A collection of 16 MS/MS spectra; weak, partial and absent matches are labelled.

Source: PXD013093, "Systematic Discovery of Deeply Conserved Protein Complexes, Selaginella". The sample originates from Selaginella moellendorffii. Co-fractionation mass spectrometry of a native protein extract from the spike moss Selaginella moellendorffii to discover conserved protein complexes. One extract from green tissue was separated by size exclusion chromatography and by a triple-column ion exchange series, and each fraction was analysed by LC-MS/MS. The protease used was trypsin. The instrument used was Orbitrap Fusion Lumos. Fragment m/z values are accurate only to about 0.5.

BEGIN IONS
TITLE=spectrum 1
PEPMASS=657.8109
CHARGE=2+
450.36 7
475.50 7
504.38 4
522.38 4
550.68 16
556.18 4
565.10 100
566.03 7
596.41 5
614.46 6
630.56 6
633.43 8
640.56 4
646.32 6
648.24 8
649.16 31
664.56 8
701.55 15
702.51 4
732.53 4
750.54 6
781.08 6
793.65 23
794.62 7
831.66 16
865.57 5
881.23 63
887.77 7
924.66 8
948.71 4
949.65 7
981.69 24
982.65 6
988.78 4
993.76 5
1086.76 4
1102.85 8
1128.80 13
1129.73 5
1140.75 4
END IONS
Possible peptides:
1) SVFGMEVDQFR (99%)
Theoretical neutral mass: 1313.6074 Da
Share of listed intensity explained: 58%
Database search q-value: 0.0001
Identified fragments: y9^2+ 565.10 | precursor-H2O^2+ 649.16 | y8 981.69 | y6 793.65 | y9 1128.80 | y5 664.56 | y7 924.66 | b6-H2O 633.43 | y3 450.36 | y6 isotope 794.62 | b7 750.54 | y8 isotope 982.65 | y10^2+ 614.46 | y9 isotope 1129.73 | b9 993.76 | b8 865.57 | b7-H2O 732.53 | b5 522.38 | b10 1140.75 | b5-H2O 504.38

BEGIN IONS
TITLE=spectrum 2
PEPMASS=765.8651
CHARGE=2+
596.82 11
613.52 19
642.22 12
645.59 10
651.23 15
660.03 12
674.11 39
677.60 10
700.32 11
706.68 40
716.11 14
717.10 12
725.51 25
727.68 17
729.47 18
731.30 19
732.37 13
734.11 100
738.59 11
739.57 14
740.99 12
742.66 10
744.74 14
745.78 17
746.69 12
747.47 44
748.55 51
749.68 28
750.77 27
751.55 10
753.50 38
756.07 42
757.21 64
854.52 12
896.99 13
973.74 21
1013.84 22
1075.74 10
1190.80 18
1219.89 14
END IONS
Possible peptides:
1) ALGVDEDM(ox)AHTSIR (90%)
Theoretical neutral mass: 1529.7144 Da
Share of listed intensity explained: 16%
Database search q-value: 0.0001
Identified fragments: precursor-H2O^2+ 757.21 | y12^2+ 674.11 | y5 613.52 | b7 700.32 | y11^2+ 645.59

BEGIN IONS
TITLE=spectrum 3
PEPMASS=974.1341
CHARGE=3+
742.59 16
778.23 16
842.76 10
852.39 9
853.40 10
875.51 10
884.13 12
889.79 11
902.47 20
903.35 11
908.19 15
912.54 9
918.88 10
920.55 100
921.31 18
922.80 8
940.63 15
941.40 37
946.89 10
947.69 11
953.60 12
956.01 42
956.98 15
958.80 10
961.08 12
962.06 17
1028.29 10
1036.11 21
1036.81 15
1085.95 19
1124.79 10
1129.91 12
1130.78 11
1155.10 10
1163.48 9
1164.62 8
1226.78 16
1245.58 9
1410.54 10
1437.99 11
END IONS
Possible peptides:
1) WVLVNSFYDLEAPTFDFM(ox)ASELGPR (65%)
Identified fragments: y17^2+ 956.01 | y13^2+ 742.59 | y14^2+ 778.23 | b16-H2O^2+ 940.63 | y15^2+ 842.76 | y20^2+ 1155.10

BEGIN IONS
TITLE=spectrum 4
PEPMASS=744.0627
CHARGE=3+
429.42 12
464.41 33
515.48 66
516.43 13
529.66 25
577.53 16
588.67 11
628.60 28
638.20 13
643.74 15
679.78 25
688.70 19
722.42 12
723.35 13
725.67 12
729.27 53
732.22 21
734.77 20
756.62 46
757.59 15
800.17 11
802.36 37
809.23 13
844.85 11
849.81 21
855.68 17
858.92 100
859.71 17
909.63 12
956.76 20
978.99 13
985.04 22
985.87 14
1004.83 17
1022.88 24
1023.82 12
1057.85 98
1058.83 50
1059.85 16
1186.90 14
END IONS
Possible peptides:
1) LVEKDGIDYAAVTVQLPGGER (90%)
Theoretical neutral mass: 2229.1641 Da
Share of listed intensity explained: 48%
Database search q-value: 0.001
Identified fragments: b16^2+ 858.92 | y5 515.48 | b14-H2O^2+ 729.27 | y7 756.62 | b15^2+ 802.36 | y6 628.60 | b13-H2O^2+ 679.78 | b16-H2O^2+ 849.81 | y9 956.76 | b13^2+ 688.70 | y8 855.68 | y7 isotope 757.59 | y5 isotope 516.43 | b12^2+ 638.20 | b11^2+ 588.67

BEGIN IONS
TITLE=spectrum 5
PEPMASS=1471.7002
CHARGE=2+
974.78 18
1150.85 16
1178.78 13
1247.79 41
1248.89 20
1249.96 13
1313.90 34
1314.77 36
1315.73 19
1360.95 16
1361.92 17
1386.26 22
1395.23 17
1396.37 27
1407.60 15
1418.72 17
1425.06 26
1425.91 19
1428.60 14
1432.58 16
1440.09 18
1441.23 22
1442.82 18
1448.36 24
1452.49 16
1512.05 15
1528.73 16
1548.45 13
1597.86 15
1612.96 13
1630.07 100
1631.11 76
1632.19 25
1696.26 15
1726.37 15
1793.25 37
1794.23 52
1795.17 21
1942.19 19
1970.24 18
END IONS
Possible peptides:
1) AMALM(ox)GAEVLFYPTAIGSEPQDSGLDSR (35%)
2) AM(ox)ALMGAEVLFYPTAIGSEPQDSGLDSR (25%)
The site of the modification is ambiguous.
Identified fragments (first sequence): y16 1630.07 | y16 isotope 1631.11 | y12 1247.79 | y17 1793.25 | b12 1313.90 | y12 isotope 1248.89 | y9 974.78 | y26-H2O^2+ 1361.92 | y13 1360.95 | b11 1150.85 | b14 1512.05 | y16-NH3 1612.96

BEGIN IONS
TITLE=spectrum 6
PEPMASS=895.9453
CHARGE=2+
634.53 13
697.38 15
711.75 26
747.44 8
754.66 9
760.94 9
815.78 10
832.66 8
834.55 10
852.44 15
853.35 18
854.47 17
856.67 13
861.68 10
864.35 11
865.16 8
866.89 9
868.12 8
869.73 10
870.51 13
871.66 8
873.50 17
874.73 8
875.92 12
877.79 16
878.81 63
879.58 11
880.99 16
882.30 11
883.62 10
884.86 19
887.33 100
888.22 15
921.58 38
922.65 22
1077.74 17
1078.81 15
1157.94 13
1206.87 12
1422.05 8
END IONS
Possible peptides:
1) QQEAQEGVSSLSLAESK (90%)
Theoretical neutral mass: 1789.8694 Da
Share of listed intensity explained: 40%
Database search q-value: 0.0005
Identified fragments: precursor-H2O^2+ 887.33 | y9 921.58 | y9 isotope 922.65 | y11 1077.74 | b6-NH3 697.38 | b8-H2O 852.44 | b8 870.51 | y6 634.53 | y12 1206.87 | y8 834.55 | y7 747.44 | b8 isotope 871.66

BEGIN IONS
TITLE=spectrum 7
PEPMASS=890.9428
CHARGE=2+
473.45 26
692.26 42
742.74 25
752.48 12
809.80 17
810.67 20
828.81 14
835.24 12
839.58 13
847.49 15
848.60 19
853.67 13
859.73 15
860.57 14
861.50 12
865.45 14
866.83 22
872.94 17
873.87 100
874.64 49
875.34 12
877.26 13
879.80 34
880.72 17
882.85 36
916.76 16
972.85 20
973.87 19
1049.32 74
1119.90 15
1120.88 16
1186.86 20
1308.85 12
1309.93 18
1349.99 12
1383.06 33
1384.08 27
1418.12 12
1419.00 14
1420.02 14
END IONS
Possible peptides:
1) YPTANDFGSEILPASAK (90%)
Theoretical neutral mass: 1779.8679 Da
Share of listed intensity explained: 18%
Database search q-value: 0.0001
Identified fragments: y5 473.45 | b8 866.83 | y10 972.85 | y8-H2O 810.67 | b8-H2O 848.60 | b7 or y16^2+ 809.80 | y11 1119.90 | y8 828.81 | b12 1308.85

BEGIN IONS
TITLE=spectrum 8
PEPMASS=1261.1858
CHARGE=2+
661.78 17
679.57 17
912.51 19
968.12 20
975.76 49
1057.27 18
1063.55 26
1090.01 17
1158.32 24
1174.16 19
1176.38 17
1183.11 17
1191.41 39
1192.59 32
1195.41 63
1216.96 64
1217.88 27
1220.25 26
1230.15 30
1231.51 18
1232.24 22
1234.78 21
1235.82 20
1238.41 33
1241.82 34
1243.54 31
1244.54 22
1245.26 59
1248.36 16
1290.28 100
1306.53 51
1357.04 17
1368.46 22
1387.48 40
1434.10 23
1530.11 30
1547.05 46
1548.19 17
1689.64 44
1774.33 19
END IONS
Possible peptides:
1) (pyro)-QDLPELVTLAEIGAINLSSAVTQR (90%)
Theoretical neutral mass: 2520.3435 Da
Share of listed intensity explained: 27%
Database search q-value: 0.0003
Protein match: Enoyl reductase (ER) domain-containing protein (SELMODRAFT_167345, D8R2M0)
Taxon: Selaginella moellendorffii
Identified fragments: y12 1216.96 | y9 975.76 | b15 1547.05 | y15 1530.11 | y12 isotope 1217.88 | b10 1063.55 | b14 1434.10 | b17 1774.33 | y6 661.78 | b6 679.57 | b15 isotope 1548.19

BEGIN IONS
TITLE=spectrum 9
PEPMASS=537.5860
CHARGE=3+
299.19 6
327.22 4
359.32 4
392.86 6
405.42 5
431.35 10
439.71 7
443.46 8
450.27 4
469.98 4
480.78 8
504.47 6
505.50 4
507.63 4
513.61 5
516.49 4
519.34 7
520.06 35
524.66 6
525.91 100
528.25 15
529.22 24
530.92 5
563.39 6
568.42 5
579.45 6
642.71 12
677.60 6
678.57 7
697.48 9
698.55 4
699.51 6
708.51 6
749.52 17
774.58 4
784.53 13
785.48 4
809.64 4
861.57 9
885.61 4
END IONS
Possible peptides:
1) EKPLEETSEEYEK (99%)
Theoretical neutral mass: 1609.7359 Da
Share of listed intensity explained: 18%
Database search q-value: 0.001
Identified fragments: y6 784.53 | y5 697.48 | y7^2+ 443.46 | b5-H2O 579.45 | y11^2+ 677.60 | y6^2+ 392.86 | b6-H2O 708.51 | y4 568.42 | y6 isotope 785.48 | y5 isotope 698.55 | y7 885.61

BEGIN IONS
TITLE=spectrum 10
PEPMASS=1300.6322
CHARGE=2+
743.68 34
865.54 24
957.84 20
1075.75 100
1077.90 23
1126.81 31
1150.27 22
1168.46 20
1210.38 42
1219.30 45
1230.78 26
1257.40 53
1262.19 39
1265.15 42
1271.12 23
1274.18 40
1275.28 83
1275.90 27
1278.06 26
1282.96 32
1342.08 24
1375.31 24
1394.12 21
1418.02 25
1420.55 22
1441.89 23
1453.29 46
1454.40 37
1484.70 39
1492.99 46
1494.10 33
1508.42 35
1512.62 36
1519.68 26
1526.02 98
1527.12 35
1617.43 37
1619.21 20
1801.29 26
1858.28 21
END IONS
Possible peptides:
1) TKETIGLGGPGNNTNAPLSGSGNNTTQ (60%)
Identified fragments: y11 1075.75 | b16 1526.02 | b16 isotope 1527.12 | b7 743.68 | b24^2+ 1126.81 | y19 1801.29 | y9 865.54 | y20 1858.28

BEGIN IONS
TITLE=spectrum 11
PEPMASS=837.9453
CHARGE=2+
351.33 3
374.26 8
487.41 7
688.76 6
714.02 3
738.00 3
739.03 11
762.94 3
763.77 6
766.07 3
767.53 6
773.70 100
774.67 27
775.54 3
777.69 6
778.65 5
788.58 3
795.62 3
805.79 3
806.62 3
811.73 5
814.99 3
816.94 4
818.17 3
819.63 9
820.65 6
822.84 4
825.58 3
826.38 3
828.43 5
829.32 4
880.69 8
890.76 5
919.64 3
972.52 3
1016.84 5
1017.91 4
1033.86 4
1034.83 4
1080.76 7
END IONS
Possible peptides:
1) APVDLVTVLDVSGSM(ox)R (60%)
Identified fragments: y8 880.69 | y10 1080.76 | y7 767.53 | b8-H2O 777.69 | b9-H2O 890.76 | b8 795.62

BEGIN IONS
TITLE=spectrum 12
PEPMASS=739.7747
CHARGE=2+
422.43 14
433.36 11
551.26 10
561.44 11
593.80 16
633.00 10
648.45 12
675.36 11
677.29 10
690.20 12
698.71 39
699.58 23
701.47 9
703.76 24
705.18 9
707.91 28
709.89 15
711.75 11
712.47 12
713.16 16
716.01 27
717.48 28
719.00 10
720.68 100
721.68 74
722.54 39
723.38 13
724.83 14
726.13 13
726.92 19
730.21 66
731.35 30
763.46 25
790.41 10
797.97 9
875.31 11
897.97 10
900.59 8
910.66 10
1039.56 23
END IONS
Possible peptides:
1) EYM(ox)EM(ox)DSQEER (99%)
Theoretical neutral mass: 1477.5337 Da
Share of listed intensity explained: 14%
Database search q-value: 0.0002
Identified fragments: y6 763.46 | y8 1039.56 | y9^2+ 593.80 | y5 648.45 | y4 561.44 | y10^2+ 675.36 | y3 433.36 | b4-H2O 551.26

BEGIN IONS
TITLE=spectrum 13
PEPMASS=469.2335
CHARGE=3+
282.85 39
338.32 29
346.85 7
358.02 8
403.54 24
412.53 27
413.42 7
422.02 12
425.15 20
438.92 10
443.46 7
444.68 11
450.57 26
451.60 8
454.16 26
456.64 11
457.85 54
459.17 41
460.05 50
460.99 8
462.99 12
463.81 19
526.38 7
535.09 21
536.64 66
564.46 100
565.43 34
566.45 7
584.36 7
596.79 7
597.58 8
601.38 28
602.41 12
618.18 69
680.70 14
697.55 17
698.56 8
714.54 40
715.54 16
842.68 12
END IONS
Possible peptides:
1) GNYHELKPEYR (99%)
Theoretical neutral mass: 1404.6786 Da
Share of listed intensity explained: 58%
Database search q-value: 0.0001
Identified fragments: y4 564.46 | y9^2+ 618.18 | y8^2+ 536.64 | b6 714.54 | y4^2+ 282.85 | y4 isotope 565.43 | y2 338.32 | b5 601.38 | y10^3+ 450.57 | y6^2+ 403.54 | b9^2+ 535.09 | b6 isotope 715.54 | b5 isotope 602.41 | b7 842.68 | b7^2+ 422.02 | y5^2+ 346.85 | b5-NH3 584.36

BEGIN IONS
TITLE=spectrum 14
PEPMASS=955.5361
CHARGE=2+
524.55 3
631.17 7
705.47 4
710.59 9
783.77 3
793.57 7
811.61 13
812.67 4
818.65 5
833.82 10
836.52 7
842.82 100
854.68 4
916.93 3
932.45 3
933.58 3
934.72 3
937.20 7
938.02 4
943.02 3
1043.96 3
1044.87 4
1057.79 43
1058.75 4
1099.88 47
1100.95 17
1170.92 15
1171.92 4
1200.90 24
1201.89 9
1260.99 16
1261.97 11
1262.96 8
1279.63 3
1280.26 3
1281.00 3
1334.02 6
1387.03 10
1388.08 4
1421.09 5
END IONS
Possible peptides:
1) LLPEAWTPETGLVTAALK (90%)
Theoretical neutral mass: 1909.0561 Da
Share of listed intensity explained: 59%
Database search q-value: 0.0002
Identified fragments: y16^2+ 842.82 | y11 1099.88 | y12 1200.90 | y11 isotope 1100.95 | b7 811.61 | y13 1387.03 | y16-H2O^2+ 833.82 | y12 isotope 1201.89 | b6 710.59 | b7-H2O 793.57 | b7 isotope 812.67 | y13 isotope 1388.08 | b5 524.55 | a7 783.77

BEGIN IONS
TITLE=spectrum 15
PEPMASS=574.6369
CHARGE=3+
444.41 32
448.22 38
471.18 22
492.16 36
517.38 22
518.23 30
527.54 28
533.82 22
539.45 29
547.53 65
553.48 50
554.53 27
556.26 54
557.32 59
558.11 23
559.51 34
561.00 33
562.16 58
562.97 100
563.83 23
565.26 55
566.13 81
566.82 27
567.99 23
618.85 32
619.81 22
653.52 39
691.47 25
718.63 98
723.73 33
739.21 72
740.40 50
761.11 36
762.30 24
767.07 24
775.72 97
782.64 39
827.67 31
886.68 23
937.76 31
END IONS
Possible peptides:
1) TANPTALLLSSAM(ox)M(ox)LR (99%)
Theoretical neutral mass: 1720.8852 Da
Share of listed intensity explained: 20%
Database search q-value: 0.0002
Identified fragments: y14^2+ 775.72 | y5 653.52 | b8 782.64 | b10^2+ 492.16 | y7 827.67 | b6-NH3 539.45 | y9^2+ 527.54 | y8^2+ 471.18

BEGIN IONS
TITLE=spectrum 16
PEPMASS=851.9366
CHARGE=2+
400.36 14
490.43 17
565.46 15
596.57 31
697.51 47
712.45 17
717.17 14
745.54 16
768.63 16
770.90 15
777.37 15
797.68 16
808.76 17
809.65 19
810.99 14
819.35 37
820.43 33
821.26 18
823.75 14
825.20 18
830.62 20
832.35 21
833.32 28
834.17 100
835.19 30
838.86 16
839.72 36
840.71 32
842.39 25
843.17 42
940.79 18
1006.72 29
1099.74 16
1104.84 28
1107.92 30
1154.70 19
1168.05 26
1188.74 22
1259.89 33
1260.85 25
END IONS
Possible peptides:
1) M(ox)AM(ox)VANLTAATPVPQR (90%)
Theoretical neutral mass: 1701.8542 Da
Share of listed intensity explained: 25%
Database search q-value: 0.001
Protein match: Uncharacterized protein (SELMODRAFT_438230, D8QV63)
Taxon: Selaginella moellendorffii
Identified fragments: y6 697.51 | precursor-H2O^2+ 843.17 | y8 839.72 | y5 596.57 | b10 1006.72 | y9 940.79 | b7-H2O 745.54 | y7 768.63 | y3 400.36